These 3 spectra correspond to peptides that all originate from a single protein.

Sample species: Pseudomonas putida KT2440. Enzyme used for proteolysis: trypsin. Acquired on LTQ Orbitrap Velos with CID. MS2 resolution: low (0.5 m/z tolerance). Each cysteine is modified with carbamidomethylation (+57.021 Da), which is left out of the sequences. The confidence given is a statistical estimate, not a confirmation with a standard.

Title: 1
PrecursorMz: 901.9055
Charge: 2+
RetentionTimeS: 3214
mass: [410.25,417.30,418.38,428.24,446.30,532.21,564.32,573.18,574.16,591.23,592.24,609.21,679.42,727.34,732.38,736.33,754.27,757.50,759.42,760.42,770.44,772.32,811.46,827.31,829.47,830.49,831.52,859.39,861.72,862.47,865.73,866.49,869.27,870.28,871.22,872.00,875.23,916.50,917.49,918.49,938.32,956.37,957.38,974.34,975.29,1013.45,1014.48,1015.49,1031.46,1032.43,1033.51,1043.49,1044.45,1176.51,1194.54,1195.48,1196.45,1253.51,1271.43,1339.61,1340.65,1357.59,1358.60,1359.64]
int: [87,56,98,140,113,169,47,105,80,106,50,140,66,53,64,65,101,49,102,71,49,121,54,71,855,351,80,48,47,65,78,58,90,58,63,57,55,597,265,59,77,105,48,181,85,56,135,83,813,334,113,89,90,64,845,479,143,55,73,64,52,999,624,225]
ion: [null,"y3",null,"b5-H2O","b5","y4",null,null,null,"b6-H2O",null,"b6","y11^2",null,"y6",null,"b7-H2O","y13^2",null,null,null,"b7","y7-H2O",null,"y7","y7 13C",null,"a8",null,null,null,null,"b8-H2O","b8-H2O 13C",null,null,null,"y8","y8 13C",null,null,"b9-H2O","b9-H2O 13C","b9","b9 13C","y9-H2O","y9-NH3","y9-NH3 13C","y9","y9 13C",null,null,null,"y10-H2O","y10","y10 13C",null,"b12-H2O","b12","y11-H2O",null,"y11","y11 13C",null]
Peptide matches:
  SSDGVYYDSPSIDELR: firm

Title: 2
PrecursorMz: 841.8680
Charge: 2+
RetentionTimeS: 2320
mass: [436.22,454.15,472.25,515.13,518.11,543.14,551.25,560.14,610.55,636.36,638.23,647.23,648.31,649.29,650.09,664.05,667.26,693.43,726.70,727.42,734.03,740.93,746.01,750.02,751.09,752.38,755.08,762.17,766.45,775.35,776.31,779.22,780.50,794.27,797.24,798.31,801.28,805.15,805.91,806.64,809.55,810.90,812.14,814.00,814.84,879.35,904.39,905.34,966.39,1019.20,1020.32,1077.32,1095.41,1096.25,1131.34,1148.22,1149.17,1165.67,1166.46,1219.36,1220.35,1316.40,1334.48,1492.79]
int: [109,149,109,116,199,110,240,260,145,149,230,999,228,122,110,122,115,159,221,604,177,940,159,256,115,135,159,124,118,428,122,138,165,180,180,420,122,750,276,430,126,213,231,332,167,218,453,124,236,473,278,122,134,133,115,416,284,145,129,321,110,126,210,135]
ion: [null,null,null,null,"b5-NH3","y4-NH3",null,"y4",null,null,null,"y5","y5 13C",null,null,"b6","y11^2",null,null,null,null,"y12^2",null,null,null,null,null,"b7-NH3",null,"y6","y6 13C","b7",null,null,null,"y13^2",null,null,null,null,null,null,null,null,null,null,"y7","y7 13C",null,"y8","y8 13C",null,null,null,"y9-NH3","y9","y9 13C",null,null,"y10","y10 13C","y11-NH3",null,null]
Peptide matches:
  SDFNAEDEKSWQAR: firm

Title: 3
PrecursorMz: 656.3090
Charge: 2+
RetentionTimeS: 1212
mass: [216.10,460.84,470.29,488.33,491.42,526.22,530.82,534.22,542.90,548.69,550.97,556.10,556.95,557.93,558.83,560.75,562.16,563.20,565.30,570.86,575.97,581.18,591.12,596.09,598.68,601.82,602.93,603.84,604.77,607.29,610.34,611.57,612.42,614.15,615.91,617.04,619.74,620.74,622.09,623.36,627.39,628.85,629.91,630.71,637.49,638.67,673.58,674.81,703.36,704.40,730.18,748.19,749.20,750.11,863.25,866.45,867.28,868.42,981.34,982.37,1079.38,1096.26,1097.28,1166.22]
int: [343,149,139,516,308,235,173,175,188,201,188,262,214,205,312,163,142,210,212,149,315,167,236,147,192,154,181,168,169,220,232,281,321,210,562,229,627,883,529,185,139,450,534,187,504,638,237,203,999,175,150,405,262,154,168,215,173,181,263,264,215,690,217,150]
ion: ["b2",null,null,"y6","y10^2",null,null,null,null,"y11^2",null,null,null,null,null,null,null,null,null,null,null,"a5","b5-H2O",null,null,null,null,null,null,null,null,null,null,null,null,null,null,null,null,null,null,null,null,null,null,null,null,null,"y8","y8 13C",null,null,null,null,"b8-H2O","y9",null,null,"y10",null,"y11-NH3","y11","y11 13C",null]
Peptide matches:
  SQDDYSKGGGAVK: firm

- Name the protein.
  Basic-amino-acid specific porin OprD (oprD, Q88NK1).

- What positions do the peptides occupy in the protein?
  SQDDYSKGGGAVK (115-127), SDFNAEDEKSWQAR (318-331), SSDGVYYDSPSIDELR (396-411).

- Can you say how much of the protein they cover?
  The peptides cover 43 of the 421 residues, i.e. 10%.